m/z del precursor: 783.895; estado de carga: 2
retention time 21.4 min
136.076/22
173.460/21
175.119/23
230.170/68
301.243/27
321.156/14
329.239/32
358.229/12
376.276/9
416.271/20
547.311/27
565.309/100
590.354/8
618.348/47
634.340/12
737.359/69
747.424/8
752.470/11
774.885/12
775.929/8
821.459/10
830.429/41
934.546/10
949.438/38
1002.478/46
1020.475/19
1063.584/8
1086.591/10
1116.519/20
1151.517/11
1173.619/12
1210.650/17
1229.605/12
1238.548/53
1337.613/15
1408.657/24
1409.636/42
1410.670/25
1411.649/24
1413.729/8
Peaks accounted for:
mz,ion
175.12,y1
565.31,y5
737.36,y7
949.44,y9
1020.48,y10
1151.52,y11
1238.55,y12
329.24,b1
416.27,b2
547.31,b3
618.35,b4
830.43,b6
1002.48,b8
1116.52,b10
1229.61,b11
321.16,y2-NH3
301.24,a1
590.35,a4
774.89,prec-H2O^2
136.08,Y immonium
230.17,whole tag
Shortlist: {"[TMT6plex]-VSMAPDGN[Deamidated]GGLYR": "very high, 99%"}
Modifications: a TMT 6/10/11-plex tag on the N-terminus and deamidation on N8; Monoisotopic mass: 1565.7711 Da; Cleavages seen: 9 of 12; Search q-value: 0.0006; Protein: UDP-N-acetylhexosamine pyrophosphorylase (UAP1, Q16222)

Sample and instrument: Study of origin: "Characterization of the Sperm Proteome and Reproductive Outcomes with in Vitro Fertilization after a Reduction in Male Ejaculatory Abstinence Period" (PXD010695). This sample is of Homo sapiens origin. Recorded for this sample: material: sperm from semen; clinical group: normal. The digest was prepared with trypsin. MS instrument: Orbitrap Fusion | fragmentation: HCD.